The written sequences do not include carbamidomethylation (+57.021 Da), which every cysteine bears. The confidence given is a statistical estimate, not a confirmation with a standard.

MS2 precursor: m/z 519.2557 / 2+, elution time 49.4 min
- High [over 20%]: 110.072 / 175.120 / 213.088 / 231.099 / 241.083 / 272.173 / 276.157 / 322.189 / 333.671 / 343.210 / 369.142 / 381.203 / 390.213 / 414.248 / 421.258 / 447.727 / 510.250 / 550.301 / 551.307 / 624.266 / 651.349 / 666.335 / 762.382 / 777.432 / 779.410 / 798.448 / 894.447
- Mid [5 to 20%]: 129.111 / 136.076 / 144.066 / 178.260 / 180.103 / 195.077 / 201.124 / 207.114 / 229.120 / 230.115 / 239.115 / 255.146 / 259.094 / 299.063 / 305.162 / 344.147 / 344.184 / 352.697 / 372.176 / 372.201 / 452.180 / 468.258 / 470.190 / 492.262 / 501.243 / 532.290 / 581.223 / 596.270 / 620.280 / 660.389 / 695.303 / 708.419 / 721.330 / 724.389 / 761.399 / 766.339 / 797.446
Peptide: [Acetyl]-TDIDHAAPR - very high
Mods: acetylation on the N-terminus
Theoretical neutral mass: 1036.4938 Da
Share of listed intensity explained: 53%
Bond coverage: 8 of 8
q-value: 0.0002
Protein: SURF1-like protein (NXC12_CH00983, A0AAN1BD60)
Taxon: Rhizobium etli
Observed mass: 1036.497 Da
Residues the ladder does not order: none
Fragment ions:
m/z 110.072: Imm-H
m/z 144.066: b1
m/z 175.120: y1
m/z 201.124: internal-DI-CO
m/z 229.120: internal-DI
m/z 231.099: a2
m/z 241.083: b2-H2O
m/z 255.146: y2-NH3
m/z 259.094: b2
m/z 272.173: y2
m/z 276.157: y5^2
m/z 333.671: y6^2
m/z 343.210: y3
m/z 344.147: internal-DID
m/z 344.184: a3
m/z 372.176: b3
m/z 390.213: y7^2
m/z 414.248: y4
m/z 447.727: y8^2
m/z 510.250: parent-H2O^2
m/z 551.307: y5
m/z 596.270: a5
m/z 624.266: b5
m/z 666.335: y6
m/z 695.303: b6
m/z 766.339: b7
m/z 894.447: y8

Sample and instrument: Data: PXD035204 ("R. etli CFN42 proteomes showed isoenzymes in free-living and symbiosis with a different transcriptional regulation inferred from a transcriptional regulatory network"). Species of origin: Rhizobium etli CFN 42. Sample details: strain: CFN42; material: bacteroids from root nodules; setting: symbiosis with Phaseolus vulgaris; time: 18 days post-inoculation. Enzyme used for proteolysis: trypsin. The fragmentation method was HCD, and the measurements were made on LTQ.